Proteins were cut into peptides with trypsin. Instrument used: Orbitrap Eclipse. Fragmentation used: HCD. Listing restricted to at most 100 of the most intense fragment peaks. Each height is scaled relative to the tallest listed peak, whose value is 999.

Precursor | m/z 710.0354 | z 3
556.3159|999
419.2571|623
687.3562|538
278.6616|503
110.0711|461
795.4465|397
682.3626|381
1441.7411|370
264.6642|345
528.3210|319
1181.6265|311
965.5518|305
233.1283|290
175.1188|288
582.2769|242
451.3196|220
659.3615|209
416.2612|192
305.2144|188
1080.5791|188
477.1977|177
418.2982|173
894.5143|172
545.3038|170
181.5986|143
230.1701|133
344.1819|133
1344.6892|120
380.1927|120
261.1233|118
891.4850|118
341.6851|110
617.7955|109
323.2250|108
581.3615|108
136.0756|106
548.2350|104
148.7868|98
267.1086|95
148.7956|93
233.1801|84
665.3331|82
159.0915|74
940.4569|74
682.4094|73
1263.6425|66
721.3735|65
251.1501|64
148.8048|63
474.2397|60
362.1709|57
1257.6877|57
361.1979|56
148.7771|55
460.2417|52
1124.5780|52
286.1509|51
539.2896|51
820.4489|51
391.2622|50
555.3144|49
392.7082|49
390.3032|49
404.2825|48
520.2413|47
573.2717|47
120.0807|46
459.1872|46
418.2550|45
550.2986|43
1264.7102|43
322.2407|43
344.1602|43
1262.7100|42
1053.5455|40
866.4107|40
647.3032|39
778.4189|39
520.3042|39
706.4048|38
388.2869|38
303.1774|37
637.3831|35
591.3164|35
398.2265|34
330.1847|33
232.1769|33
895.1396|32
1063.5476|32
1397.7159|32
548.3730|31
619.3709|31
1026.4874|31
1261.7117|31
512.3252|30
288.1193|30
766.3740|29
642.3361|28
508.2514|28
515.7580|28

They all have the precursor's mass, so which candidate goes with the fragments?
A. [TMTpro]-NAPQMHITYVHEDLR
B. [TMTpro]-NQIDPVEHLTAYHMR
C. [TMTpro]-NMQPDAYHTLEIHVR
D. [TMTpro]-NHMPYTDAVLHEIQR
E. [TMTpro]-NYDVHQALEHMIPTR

Candidate D, [TMTpro]-NHMPYTDAVLHEIQR. Matched b and y ions per candidate: 2 for A, 2 for B, 3 for C, 25 for D and 2 for E.

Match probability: 99%
Assigned peaks: 175.12 = y1 | 303.18 = y2 | 416.26 = y3 | 545.30 = y4 | 682.36 = y5 | 341.69 = y5(2+) | 795.45 = y6 | 398.23 = y6(2+) | 894.51 = y7 | 965.55 = y8 | 1080.58 = y9 | 1181.63 = y10 | 591.32 = y10(2+) | 1344.69 = y11 | 1441.74 = y12 | 721.37 = y12(2+) | 419.26 = b1 | 556.32 = b2 | 278.66 = b2(2+) | 687.36 = b3 | 344.18 = b3(2+) | 392.71 = b4(2+) | 474.24 = b5(2+) | 582.28 = b7(2+) | 617.80 = b8(2+) | 286.15 = y2-17 | 665.33 = y5-17 | 778.42 = y6-17 | 1063.55 = y9-17 | 539.29 = b2-17 | 515.76 = b6-18(2+) | 573.27 = b7-18(2+) | 391.26 = a1 | 528.32 = a2 | 659.36 = a3 | 233.13 = int(PY-28) | 251.15 = int(LH) | 261.12 = int(PY) | 267.11 = int(HE) | 288.12 = int(TDA) | 344.16 = int(PYT-18) | 362.17 = int(PYT) | 380.19 = int(LHE) | 477.20 = int(PYTD) | 508.25 = int(HEIQ) | 548.24 = int(PYTDA) | 647.30 = int(PYTDAV) | 110.07 = imm. H | 136.08 = imm. Y | 305.21 = cleaved tag